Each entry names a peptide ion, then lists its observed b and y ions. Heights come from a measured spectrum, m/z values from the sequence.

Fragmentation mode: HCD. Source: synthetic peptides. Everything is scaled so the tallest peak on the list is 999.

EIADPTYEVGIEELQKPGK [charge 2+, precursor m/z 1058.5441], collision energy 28
147.113 47 y1
243.134 99 b2
301.187 529 y3
429.198 78 b4
429.282 178 y4
557.341 70 y5
627.298 44 b6
670.425 58 y6
790.362 70 b7
799.467 48 y7
844.449 999 y15++
901.962 180 y16++
919.404 125 b8
928.510 212 y8
937.481 206 y17++
1018.473 121 b9
1041.594 84 y9
1075.494 38 b10
1098.615 569 y10
1197.684 225 y11
1317.621 53 b12
1326.726 259 y12
1489.790 122 y13
1590.837 41 y14
1687.890 266 y15
1802.917 53 y16

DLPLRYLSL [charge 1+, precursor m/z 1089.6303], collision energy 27
595.356 47 b5
861.519 77 y7
871.504 21 b7
958.536 23 b8
974.603 999 y8

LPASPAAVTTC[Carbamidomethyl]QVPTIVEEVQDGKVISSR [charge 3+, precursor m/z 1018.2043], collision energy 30
175.119 582 y1
211.144 520 b2
282.181 239 b3
349.183 370 y3
369.213 296 b4
462.267 373 y4
561.336 351 y5
608.340 219 b7
673.849 215 y12++
707.409 588 b8
746.452 999 y7
808.456 267 b9
861.479 462 y8
878.976 798 y16++
989.537 589 y9
1088.606 626 y10
1197.593 341 b12
1217.648 412 y11
1296.662 407 b13
1346.691 655 y12
1445.759 417 y13
1756.944 911 y16

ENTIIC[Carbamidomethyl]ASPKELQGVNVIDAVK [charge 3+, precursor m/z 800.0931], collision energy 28
147.113 324 y1
244.093 600 b2
246.181 137 y2
317.218 338 y3
345.140 999 b3
432.245 203 y4
458.225 305 b4
545.329 253 y5
571.309 163 b5
755.435 167 y14++
758.441 316 y7
914.531 433 y9